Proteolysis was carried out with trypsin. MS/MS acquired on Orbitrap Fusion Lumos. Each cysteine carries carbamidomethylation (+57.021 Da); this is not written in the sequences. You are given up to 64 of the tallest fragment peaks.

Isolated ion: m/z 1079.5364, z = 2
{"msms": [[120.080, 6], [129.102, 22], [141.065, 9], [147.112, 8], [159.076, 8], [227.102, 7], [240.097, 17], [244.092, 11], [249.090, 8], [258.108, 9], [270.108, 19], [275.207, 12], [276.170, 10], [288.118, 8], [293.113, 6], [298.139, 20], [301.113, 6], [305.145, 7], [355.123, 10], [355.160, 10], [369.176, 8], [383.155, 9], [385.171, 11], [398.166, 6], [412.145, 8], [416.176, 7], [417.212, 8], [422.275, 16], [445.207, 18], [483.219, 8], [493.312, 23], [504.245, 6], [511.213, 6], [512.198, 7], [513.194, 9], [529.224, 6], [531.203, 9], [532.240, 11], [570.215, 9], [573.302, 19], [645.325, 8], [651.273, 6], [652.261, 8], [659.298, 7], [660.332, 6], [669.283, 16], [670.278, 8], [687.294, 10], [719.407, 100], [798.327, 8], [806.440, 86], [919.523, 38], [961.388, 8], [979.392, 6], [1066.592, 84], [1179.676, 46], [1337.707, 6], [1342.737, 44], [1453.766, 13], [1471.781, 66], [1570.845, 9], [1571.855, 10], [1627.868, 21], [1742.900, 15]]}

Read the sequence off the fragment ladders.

The 2+ precursor at m/z 1079.5364 corresponds to a neutral mass of 2157.058 Da.

In the y series, reading runs from the C-terminus and begins at water plus a proton (19.018):
y1 147.112: +128.094 = K
y2 275.207: +128.095 = K
y3 422.275: +147.068 = F
y4 493.312: +71.037 = A
y6 719.407: +226.095 = a mass that would fit E + P
y7 806.440: +87.033 = S
y8 919.523: +113.083 = L/I
y9 1066.592: +147.069 = F
y10 1179.676: +113.084 = L/I
y11 1342.737: +163.061 = Y
y12 1471.781: +129.044 = E
y13 1570.845: +99.064 = V
y14 1627.868: +57.023 = G
y15 1742.900: +115.032 = D
Remainder from the last y ion to MH+: 415.17 = an open gap

From a start of one proton (1.007), the b ions read from the N-terminal end:
b2 159.076: +158.069 = a mass that would fit A + S, or G + T
b3 288.118: +129.042 = E
b4 416.176: +128.058 = Q
b5 531.203: +115.027 = D
b? 687.294: +156.091 = a mass that would fit R, or G + V
b? 979.392: +292.098 = a mass that would fit E + Y

The steps fix [gap 158.069]EQDGVEYLFLS[gap 226.095]AFKK, where a mass stands for residues that they leave open. Mass does not tell L from I, so L stands for either.

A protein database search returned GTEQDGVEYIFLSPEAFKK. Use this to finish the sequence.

158.069 = GT (calculated 158.069)
226.095 = PE (calculated 226.095)
The whole peptide comes to 2157.063 Da, against 2157.058 measured.

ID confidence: near certain, 99%
Fragment annotation:
147.11  y1
275.21  y2
422.28  y3
493.31  y4
719.41  y6
806.44  y7
919.52  y8
1066.59  y9
1179.68  y10
1342.74  y11
1471.78  y12
1570.85  y13
1627.87  y14
1742.90  y15
159.08  b2
288.12  b3
416.18  b4
531.20  b5
687.29  b7
979.39  b9
129.10  y1-H2O
1453.77  y12-H2O
141.07  b2-H2O
270.11  b3-H2O
398.17  b4-H2O
513.19  b5-H2O
570.22  b6-H2O
669.28  b7-H2O
798.33  b8-H2O
961.39  b9-H2O
659.30  a7
227.10  internal-PE
240.10  internal-EQ-H2O
244.09  internal-QD
258.11  internal-EQ
276.17  internal-FK
293.11  internal-EY
298.14  internal-PEA
301.11  internal-QDG
385.17  internal-SPEA
445.21  internal-PEAF
573.30  internal-PEAFK
120.08  imm(F)
1571.86  y13 isotope